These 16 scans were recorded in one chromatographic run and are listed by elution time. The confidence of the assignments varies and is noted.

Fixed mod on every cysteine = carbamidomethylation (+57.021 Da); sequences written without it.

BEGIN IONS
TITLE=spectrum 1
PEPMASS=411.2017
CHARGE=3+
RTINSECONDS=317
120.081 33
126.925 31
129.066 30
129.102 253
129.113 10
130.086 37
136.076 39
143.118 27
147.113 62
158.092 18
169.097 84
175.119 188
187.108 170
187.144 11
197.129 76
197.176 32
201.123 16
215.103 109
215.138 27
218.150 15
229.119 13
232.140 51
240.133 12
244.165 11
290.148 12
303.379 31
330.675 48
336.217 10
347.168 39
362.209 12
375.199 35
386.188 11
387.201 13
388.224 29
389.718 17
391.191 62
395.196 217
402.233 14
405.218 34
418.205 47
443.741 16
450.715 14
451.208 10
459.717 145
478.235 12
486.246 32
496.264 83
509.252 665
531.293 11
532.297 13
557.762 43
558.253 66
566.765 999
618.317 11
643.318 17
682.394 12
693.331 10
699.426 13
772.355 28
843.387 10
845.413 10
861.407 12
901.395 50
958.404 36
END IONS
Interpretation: VDVEEREAER [98%]
Mods: none; Molecular formula: C49H82N16O21; Error: -0.6 ppm; Neutral mass: 1230.583 Da
Annotation: immonium R 129.113, y(1)-NH3 158.092, y(1) 175.119, a(2) 187.108, internal VE-CO 201.123, b(2) 215.103, internal VE 229.119, y(5)++ 330.675, y(3) 375.199, y(6)-H2O++ 386.188, y(6)++ 395.196, y(7)-H2O++ 450.715, y(7)-NH3++ 451.208, y(7)++ 459.717, y(8)++ 509.252, y(9)-H2O++ 557.762, y(9)-NH3++ 558.253, y(9)++ 566.765, y(5)-NH3 643.318, y(6)-NH3 772.355, y(7)-NH3 901.395

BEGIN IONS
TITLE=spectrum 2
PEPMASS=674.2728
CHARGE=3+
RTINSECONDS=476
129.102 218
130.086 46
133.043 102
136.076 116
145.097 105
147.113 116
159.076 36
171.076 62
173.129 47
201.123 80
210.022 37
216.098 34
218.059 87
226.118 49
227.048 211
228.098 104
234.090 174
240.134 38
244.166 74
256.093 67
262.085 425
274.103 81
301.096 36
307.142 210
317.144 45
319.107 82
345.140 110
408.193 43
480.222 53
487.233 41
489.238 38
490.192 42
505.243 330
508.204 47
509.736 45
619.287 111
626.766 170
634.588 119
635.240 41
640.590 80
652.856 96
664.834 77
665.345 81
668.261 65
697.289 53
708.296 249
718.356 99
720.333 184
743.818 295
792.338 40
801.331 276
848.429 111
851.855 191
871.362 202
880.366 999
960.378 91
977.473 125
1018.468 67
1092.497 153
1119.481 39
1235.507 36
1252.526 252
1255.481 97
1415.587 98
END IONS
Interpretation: MCGSDAFCDEKTNPTCK [90%]
Mods: only the fixed ones; Molecular formula: C79H125N23O31S4; Error: +8.5 ppm; Neutral mass: 2019.797 Da
Annotation: y(1)-H2O 129.102, y(1)-NH3 130.086, immonium C(cam) 133.043, y(1) 147.113, internal SDA-H2O 256.093, internal SDA 274.103, y(2) 307.142, y(3) 408.193, y(4)-H2O 487.233, y(8)++ 489.238, y(4) 505.243, y(5) 619.287, y(10)++ 626.766, parent-H2O+++ 668.261, y(6) 720.333, y(7) 848.429, y(8) 977.473, y(9) 1092.497, y(10)-NH3 1235.507, y(10) 1252.526

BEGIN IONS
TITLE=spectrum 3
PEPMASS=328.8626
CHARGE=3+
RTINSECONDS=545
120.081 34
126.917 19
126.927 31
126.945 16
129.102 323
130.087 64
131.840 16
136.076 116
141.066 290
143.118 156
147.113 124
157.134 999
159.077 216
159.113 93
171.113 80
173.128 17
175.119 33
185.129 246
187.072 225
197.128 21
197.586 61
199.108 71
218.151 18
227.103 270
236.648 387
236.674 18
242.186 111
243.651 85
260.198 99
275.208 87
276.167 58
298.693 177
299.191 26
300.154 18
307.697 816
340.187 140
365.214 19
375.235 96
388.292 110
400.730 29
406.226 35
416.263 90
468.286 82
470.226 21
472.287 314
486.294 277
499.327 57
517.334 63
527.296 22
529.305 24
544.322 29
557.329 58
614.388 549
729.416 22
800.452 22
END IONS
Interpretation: AIADPEIKK [98%]
Mods: none; Molecular formula: C44H77N11O14; Error: +0.8 ppm; Neutral mass: 983.566 Da
Annotation: y(1)-H2O 129.102, y(1)-NH3 130.087, y(1) 147.113, a(2) 157.134, internal AD-CO 159.077, b(2) 185.129, internal AD 187.072, internal PE-CO 199.108, internal PE 227.103, internal IK 242.186, y(2) 275.208, y(5)-H2O++ 298.693, internal IAD 300.154, y(5)++ 307.697, internal PEI 340.187, y(6)++ 365.214, y(3) 388.292, y(7)++ 400.730, internal PEIK 468.286, y(4)-H2O 499.327, y(4) 517.334, y(5) 614.388, y(6) 729.416, y(7) 800.452

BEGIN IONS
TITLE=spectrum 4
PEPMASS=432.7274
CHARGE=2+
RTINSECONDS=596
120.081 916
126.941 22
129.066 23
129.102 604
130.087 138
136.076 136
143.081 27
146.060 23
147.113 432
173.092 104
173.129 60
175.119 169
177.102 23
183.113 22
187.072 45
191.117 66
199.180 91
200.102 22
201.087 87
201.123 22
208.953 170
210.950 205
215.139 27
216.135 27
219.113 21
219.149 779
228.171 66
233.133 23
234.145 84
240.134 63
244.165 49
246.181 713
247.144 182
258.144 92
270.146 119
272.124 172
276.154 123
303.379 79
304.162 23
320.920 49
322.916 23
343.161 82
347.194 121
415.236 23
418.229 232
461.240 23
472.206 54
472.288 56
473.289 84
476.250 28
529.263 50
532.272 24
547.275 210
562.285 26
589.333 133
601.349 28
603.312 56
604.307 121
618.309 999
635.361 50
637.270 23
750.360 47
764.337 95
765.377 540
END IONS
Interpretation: VFAEAAEK [99%]
Mods: none; Molecular formula: C39H61N9O13; Error: +1.6 ppm; Protein match: 2,3-bisphosphoglycerate-independent phosphoglycerate mutase (gpmI1, A0A2B4RLF3); Protein positions: 100-107; Neutral mass: 863.440 Da
Annotation: immonium F 120.081, y(1)-H2O 129.102, y(1)-NH3 130.087, internal AA 143.081, y(1) 147.113, internal AE-CO 173.092, internal FA-CO 191.117, internal AE 201.087, internal FA 219.113, a(2) 219.149, b(2) 247.144, y(2)-H2O 258.144, internal AEA 272.124, y(2) 276.154, internal AEAA 343.161, y(3) 347.194, y(4) 418.229, y(5)-H2O 529.263, y(5) 547.275, y(6) 618.309, y(7) 765.377

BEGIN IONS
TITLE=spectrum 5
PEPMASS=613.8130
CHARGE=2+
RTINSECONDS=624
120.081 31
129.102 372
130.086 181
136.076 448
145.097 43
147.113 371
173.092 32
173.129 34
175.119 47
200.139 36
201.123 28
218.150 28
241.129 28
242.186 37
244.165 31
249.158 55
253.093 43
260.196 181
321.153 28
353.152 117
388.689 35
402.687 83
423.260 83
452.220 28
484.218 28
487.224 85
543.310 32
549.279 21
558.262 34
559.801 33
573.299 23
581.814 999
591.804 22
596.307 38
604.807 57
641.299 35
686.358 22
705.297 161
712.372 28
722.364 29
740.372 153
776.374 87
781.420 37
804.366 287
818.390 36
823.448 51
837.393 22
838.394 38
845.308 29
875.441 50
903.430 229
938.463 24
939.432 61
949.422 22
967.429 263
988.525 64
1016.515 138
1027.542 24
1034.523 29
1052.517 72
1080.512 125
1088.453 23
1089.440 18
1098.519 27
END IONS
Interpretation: TRNDAM(ox)VYLK [80%]; else TRNDAM(ox)VYIK [10%]
The sequence fits with Ile and with Leu.
Neutral mass: 1225.611 Da
Annotation under the best match: y(1)-H2O 129.102, y(1)-NH3 130.086, immonium Y 136.076, y(1) 147.113, b(2)-NH3 241.129, y(2)-H2O 242.186, y(2) 260.196, b(6)++ 353.152, b(7)++ 402.687, y(3) 423.260, b(8)++ 484.218, b(4) 487.224, b(5) 558.262, parent-CH4SO++ 581.814, parent-H2O++ 604.807, b(6)-CH4SO 641.299, b(6) 705.297, b(7)-CH4SO 740.372, a(7) 776.374, b(7) 804.366, y(7)-NH3 838.394, b(8)-CH4SO 903.430, a(8) 939.432, b(8)-H2O 949.422, b(8) 967.429, b(9)-CH4SO 1016.515, a(9) 1052.517, b(9) 1080.512

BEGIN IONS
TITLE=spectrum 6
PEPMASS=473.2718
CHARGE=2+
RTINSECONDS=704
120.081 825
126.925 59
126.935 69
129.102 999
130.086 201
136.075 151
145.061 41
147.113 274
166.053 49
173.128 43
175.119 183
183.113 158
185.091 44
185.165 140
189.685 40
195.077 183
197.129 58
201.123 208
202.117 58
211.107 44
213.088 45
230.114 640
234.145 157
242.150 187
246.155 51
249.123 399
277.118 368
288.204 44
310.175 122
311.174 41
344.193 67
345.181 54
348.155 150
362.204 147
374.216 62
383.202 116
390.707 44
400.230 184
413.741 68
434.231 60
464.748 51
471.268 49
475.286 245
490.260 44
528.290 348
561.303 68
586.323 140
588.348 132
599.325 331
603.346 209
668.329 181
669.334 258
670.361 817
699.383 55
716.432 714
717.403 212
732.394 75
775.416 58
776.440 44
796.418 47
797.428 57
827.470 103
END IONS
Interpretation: TQLQLQSK [98%]
Mods: none; Molecular formula: C40H72N12O14; Error: -0.1 ppm; Neutral mass: 944.529 Da
Annotation: y(1)-H2O 129.102, y(1)-NH3 130.086, y(1) 147.113, a(2) 202.117, b(2)-NH3 213.088, b(2) 230.114, y(2) 234.145, y(3)-H2O 344.193, y(3)-NH3 345.181, y(3) 362.204, y(7)-H2O++ 413.741, y(4) 475.286, y(5)-NH3 586.323, y(5) 603.346, y(6) 716.432, y(7)-NH3 827.470

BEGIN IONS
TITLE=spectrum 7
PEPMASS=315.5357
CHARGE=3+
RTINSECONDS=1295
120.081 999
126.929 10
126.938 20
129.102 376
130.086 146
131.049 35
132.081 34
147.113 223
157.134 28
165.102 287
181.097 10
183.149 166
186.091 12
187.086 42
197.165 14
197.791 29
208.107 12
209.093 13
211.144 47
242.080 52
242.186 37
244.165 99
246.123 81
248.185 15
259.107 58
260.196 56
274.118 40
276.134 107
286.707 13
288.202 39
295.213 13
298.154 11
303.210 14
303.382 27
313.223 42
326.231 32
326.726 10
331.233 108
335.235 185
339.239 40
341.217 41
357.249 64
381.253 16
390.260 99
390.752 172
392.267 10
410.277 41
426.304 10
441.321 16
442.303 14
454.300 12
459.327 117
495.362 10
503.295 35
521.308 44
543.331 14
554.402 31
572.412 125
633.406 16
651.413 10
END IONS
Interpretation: FQPLKALK [99%]
Mods: none; Molecular formula: C46H77N11O10; Error: -0.2 ppm; Neutral mass: 943.585 Da
Annotation: immonium F 120.081, y(1)-H2O 129.102, y(1)-NH3 130.086, y(1) 147.113, internal PL-CO 183.149, internal PL 211.144, y(2)-H2O 242.186, b(2)-NH3 259.107, y(2) 260.196, b(2) 276.134, y(5)++ 286.707, y(3)-H2O 313.223, y(6)-NH3++ 326.726, y(3) 331.233, y(6)++ 335.235, internal PLK 339.239, y(7)-NH3++ 390.752, internal PLKA 410.277, internal LKAL 426.304, y(4)-NH3 442.303, y(4) 459.327, y(5) 572.412

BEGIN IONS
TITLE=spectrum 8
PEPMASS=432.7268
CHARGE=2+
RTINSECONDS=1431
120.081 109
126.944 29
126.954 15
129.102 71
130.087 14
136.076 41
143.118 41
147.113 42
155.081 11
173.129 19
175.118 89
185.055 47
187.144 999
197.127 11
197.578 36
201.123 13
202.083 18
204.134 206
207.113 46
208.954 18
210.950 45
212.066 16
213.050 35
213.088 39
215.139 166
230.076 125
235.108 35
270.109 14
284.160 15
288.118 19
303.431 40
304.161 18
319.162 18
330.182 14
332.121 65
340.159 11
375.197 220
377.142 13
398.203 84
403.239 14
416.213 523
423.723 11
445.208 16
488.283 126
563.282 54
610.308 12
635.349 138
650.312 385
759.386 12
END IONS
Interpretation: TLSFPDGK [98%]
Mods: none; Molecular formula: C39H61N9O13; Error: +0.2 ppm; Neutral mass: 863.439 Da
Annotation: immonium F 120.081, y(1)-H2O 129.102, y(1)-NH3 130.087, y(1) 147.113, internal LS-CO 173.129, a(2) 187.144, b(2)-H2O 197.127, internal LS 201.123, y(2) 204.134, internal SF-CO 207.113, internal PD 213.088, b(2) 215.139, internal SF 235.108, internal PDG 270.109, b(3)-H2O 284.160, y(3) 319.162, y(4)-H2O 398.203, y(4) 416.213, parent-H2O++ 423.723, y(5) 563.282, y(6) 650.312

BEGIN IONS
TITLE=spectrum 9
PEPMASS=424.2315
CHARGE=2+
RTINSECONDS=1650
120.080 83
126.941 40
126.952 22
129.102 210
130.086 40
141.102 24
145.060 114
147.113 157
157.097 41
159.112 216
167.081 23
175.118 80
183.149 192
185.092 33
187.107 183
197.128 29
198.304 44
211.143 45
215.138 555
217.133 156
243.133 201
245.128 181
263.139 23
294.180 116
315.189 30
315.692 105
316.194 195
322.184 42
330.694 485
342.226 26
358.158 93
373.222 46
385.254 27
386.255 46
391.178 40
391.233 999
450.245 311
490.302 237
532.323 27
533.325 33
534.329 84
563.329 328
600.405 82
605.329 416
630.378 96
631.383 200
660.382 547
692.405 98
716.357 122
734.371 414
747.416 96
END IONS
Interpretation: LEDVPFK [95%]
Mods: none; Molecular formula: C40H62N8O12; Error: -0.3 ppm; Protein match: PCTP-like protein (STARD10, A0A2B4S820); Protein positions: 79-85; Neutral mass: 846.448 Da
Annotation: immonium F 120.080, y(1)-H2O 129.102, y(1)-NH3 130.086, y(1) 147.113, internal VP 197.128, a(2) 215.138, internal PF-CO 217.133, b(2) 243.133, internal PF 245.128, y(2) 294.180, b(3) 358.158, y(3)-H2O 373.222, y(3) 391.233, y(4) 490.302, y(5) 605.329, y(6)-H2O 716.357, y(6) 734.371

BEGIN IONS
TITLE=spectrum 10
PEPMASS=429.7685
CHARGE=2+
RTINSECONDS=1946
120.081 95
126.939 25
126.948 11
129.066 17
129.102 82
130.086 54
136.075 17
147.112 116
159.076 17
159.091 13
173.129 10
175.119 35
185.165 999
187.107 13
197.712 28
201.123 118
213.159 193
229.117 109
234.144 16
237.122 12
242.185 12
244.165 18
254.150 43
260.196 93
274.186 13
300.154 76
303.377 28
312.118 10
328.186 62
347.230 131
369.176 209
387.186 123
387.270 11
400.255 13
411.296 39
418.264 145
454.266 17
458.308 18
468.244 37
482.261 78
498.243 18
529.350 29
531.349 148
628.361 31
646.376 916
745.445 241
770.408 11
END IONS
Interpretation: LVDIASIK [98%]
Mods: none; Molecular formula: C39H71N9O12; Error: +0.3 ppm; Neutral mass: 857.522 Da
Annotation: y(1)-H2O 129.102, y(1)-NH3 130.086, y(1) 147.112, internal AS 159.076, a(2) 185.165, y(4)-NH3++ 201.123, b(2) 213.159, internal DI 229.117, y(2)-H2O 242.185, y(2) 260.196, internal DIA 300.154, b(3) 328.186, y(3) 347.230, internal DIAS 387.186, y(4)-H2O 400.255, y(4) 418.264, y(5) 531.349, y(6)-H2O 628.361, y(6) 646.376, y(7) 745.445

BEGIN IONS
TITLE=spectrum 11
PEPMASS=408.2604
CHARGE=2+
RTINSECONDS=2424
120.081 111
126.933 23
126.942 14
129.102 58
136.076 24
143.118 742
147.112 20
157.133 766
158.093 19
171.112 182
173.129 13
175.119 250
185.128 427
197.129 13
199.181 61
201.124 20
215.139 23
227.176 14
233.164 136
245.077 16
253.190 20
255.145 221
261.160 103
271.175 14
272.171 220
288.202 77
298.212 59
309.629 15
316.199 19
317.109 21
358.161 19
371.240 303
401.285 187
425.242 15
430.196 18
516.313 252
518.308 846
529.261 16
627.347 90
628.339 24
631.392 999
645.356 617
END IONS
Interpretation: ALLFVPR [80%]
Neutral mass: 814.506 Da
Annotation: immonium F 120.081, a(2) 157.133, y(1)-NH3 158.093, y(1) 175.119, b(2) 185.128, internal VP 197.129, internal LL-CO 199.181, internal LL 227.176, internal LF-CO 233.164, y(2)-NH3 255.145, internal LF 261.160, y(2) 272.171, b(3) 298.212, y(5)++ 316.199, y(3) 371.240, y(4) 518.308, y(5) 631.392

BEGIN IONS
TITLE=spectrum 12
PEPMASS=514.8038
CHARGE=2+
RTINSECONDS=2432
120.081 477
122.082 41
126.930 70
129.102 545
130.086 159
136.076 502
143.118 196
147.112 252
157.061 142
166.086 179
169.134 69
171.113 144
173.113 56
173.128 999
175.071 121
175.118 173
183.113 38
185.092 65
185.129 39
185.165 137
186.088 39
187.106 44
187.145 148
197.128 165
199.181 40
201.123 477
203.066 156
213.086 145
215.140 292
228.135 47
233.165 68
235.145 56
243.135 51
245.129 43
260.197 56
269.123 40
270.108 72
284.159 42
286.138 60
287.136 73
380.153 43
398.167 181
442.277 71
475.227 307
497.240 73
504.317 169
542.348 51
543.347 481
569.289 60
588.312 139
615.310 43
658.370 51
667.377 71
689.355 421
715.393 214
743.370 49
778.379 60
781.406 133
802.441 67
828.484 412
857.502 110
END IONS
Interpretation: SILGDPSVLK [95%]
Mods: none; Molecular formula: C46H81N11O15; Error: +1.6 ppm; Neutral mass: 1027.593 Da
Annotation: y(1)-H2O 129.102, y(1)-NH3 130.086, y(1) 147.112, a(2) 173.128, b(2)-H2O 183.113, b(2) 201.123, y(2) 260.197, internal GDP 270.108, internal PSV 284.159, internal LGD 286.138, y(5) 543.347, y(6) 658.370, y(7) 715.393, y(8) 828.484

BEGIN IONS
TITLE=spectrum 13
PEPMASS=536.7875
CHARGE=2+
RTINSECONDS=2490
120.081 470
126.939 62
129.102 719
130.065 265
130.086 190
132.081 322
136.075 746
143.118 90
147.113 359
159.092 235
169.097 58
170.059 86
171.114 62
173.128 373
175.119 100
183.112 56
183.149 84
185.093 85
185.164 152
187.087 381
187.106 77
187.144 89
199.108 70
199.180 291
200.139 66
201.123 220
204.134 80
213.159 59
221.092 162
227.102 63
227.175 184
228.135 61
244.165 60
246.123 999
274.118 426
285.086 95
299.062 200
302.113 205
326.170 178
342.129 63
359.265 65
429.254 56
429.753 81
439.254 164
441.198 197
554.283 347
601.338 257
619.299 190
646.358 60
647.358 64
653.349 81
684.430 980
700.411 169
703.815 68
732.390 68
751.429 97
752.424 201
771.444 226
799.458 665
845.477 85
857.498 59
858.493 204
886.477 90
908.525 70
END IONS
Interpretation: WSDVPEVLK [75%]
Neutral mass: 1071.560 Da
Annotation: y(1)-H2O 129.102, y(1)-NH3 130.086, y(1) 147.113, immonium W 159.092, a(2) 246.123, b(2) 274.118, internal VPE 326.170, y(3) 359.265, internal PEVL 439.254, internal DVPE 441.198, y(6) 684.430, y(7) 799.458

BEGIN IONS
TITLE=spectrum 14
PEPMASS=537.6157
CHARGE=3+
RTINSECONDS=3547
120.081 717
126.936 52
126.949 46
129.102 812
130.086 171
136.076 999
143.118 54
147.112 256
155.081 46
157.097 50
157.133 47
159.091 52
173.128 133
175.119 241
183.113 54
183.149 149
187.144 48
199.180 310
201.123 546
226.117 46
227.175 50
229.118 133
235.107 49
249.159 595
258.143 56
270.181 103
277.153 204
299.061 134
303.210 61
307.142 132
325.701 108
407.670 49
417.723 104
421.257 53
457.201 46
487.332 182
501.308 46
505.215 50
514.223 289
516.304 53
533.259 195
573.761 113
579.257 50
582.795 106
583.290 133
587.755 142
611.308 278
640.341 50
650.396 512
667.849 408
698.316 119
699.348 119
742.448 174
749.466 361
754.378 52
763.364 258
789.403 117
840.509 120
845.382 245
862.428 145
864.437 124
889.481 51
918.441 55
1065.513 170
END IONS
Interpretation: YLLGVFENKAEAEK [90%]
Mods: none; Molecular formula: C74H115N17O23; Error: -6.1 ppm; Neutral mass: 1609.825 Da
Annotation: immonium F 120.081, y(1)-H2O 129.102, y(1)-NH3 130.086, immonium Y 136.076, y(1) 147.112, a(2) 249.159, y(2)-H2O 258.143, internal LGV 270.181, b(2) 277.153, y(9)++ 533.259, y(10)++ 582.795, y(11)++ 611.308, y(12)++ 667.849, y(7) 789.403, y(8) 918.441, y(9) 1065.513

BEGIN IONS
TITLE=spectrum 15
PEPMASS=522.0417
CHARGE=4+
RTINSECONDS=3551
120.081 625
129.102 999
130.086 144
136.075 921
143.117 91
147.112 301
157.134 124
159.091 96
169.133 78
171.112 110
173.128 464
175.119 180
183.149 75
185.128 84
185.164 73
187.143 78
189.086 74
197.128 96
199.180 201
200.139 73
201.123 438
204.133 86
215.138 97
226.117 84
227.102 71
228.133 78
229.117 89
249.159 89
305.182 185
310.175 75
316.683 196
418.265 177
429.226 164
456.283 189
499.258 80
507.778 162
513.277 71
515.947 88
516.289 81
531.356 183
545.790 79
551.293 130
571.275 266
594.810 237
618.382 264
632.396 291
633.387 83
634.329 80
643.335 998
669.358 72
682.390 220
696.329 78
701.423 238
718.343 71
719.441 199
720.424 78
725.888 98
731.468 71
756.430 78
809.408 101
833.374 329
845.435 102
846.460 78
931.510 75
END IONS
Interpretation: AKTVSTLVPSSPGIDGRPFR [90%]
Mods: none; Molecular formula: C92H153N27O28; Error: -0.1 ppm; Neutral mass: 2084.138 Da
Annotation: immonium F 120.081, y(1) 175.119, b(2) 200.139, y(5)++ 316.683, y(12)+++ 429.226, y(9)-NH3++ 499.258, y(9)++ 507.778, y(10)++ 551.293, y(11)++ 594.810, y(12)-H2O++ 634.329, y(12)++ 643.335, b(7) 701.423

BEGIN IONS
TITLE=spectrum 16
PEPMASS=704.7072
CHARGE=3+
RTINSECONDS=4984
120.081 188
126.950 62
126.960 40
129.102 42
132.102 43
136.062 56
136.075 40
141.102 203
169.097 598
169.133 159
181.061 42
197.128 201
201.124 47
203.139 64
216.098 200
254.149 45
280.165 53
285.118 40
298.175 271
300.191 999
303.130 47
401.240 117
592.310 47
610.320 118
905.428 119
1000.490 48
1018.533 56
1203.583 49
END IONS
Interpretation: SQSLGDFLGIANPGSAPVTPAL [90%]
Mods: none; Molecular formula: C94H150N24O31; Error: +4.7 ppm; Neutral mass: 2111.100 Da
Annotation: immonium F 120.081, y(1) 132.102, internal AP-CO 141.102, internal AP 169.097, internal PV-CO 169.133, internal PV 197.128, internal SL 201.124, y(2) 203.139, b(2) 216.098, internal PVT-H2O 280.165, b(3)-H2O 285.118, internal PVT 298.175, y(3) 300.191, b(3) 303.130, y(4) 401.240, b(9) 905.428

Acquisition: For digestion, trypsin was used. The experiment used HCD for fragmentation.